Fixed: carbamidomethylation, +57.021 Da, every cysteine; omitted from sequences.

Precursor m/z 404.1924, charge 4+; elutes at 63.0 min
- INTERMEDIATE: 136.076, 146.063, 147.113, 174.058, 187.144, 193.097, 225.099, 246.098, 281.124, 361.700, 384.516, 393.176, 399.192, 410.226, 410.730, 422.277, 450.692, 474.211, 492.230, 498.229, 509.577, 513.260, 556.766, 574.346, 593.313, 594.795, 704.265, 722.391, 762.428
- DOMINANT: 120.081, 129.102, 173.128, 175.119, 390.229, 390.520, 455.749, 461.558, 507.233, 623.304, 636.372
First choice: SGSHGYDMSTFIRR (0.99)
Mods: none; Elemental formula: C68H104N22O22S; Calculated mass: 1612.7416 Da; Explained intensity: 51%; Cleavages seen: 8 of 13; Protein match: Clathrin coat assembly protein AP180 (Snap91, Q61548); Location: 113-126; Species: Mus musculus; Stretches of unproven order: G2-S3, S9-R13
Marked peaks:
* 120.081 = immonium F
* 136.076 = immonium Y
* 175.119 = y1
* 225.099 = SH internal
* 390.229 = y6++
* 455.749 = y7++
* 461.558 = y11+++
* 509.577 = y13+++
* 513.260 = y8++
* 574.346 = y4-NH3
* 594.795 = y9++
* 623.304 = y10++
* 704.265 = b7
* 762.428 = y6-NH3

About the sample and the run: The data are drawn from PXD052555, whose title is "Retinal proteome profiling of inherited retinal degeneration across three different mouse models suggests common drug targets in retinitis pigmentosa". Organism: Mus musculus. Experimental condition: material: retina; genotype: wild type; health: healthy; time: postnatal day 38; setting: dark rearing to postnatal day 28, then cyclic light rearing for 9 days; sex: female. Proteins were digested with trypsin. The measurements used Q Exactive as the mass spectrometer and HCD for fragmentation.